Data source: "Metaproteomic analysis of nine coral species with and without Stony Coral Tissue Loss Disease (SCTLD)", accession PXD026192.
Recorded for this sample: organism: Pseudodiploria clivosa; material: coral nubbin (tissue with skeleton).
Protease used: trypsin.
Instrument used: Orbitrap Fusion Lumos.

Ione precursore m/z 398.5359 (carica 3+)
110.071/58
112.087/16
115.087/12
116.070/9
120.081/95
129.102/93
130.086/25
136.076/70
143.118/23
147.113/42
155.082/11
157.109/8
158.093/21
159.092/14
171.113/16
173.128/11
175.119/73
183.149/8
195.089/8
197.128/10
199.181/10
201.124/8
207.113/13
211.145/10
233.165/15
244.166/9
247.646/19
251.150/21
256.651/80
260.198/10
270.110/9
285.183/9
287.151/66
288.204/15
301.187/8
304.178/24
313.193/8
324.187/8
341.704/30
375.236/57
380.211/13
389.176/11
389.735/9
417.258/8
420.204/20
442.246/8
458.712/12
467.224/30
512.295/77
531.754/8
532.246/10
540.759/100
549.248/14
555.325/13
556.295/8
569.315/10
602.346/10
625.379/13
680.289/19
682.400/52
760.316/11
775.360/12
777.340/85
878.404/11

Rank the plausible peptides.
1) LFRPMENMR	0.99

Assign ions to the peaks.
[(540.76, "y8(2+)"), (120.08, "Imm-F"), (777.34, "y6"), (175.12, "y1"), (467.22, "y7(2+)"), (158.09, "y1-NH3"), (420.20, "y3"), (680.29, "y5"), (112.09, "Imm-R-NH3"), (233.17, "a2"), (549.25, "y4"), (458.71, "y7-NH3(2+)"), (760.32, "y6-NH3"), (389.18, "y6(2+)"), (532.25, "y8-NH3(2+)"), (417.26, "b3"), (157.11, "y1-H2O"), (531.75, "y8-H2O(2+)")]

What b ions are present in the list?
b3.